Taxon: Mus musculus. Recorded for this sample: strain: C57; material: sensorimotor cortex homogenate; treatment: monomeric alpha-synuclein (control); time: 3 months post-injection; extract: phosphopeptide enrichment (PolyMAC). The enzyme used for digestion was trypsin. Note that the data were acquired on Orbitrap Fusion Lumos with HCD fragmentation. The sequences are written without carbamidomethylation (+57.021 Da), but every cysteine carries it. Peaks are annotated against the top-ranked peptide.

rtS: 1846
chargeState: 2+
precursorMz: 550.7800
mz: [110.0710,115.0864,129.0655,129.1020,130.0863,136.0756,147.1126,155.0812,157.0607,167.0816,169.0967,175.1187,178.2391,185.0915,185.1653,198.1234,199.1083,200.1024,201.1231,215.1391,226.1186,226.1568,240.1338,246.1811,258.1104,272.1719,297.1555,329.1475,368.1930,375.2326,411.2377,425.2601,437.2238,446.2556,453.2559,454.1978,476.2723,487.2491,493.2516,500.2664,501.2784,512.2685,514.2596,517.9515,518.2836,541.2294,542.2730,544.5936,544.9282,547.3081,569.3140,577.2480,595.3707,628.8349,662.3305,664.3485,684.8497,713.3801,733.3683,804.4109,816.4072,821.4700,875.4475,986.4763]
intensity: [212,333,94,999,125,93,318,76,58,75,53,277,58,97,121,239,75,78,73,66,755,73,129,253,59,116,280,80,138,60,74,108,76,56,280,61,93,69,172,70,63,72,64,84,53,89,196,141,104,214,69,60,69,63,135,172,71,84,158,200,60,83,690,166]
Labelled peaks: y1-18 = 129.1020, b2 = 226.1186, y9 = 875.4475, y1 = 147.1126, b3 = 297.1555, y2 = 246.1811, a2 = 198.1234, y5 = 547.3081, y8 = 804.4109, p-17(2+) = 542.2730, y10-18(2+) = 493.2516, y10-17 = 986.4763, y7 = 733.3683, b4 = 368.1930, y6 = 662.3305, y1-17 = 130.0863, y4 = 476.2723, internal AAAD = 329.1475, internal QA = 200.1024, internal AAD = 258.1104
Peptide call: PQAAADATEVK
ID confidence: 0.99
Lower-ranked matches: none close
Modified residues: none; Formula: C46H77N13O18; Bond coverage: 8 of 10; Protein's organism: Mus musculus; Neutral mass: 1099.545 Da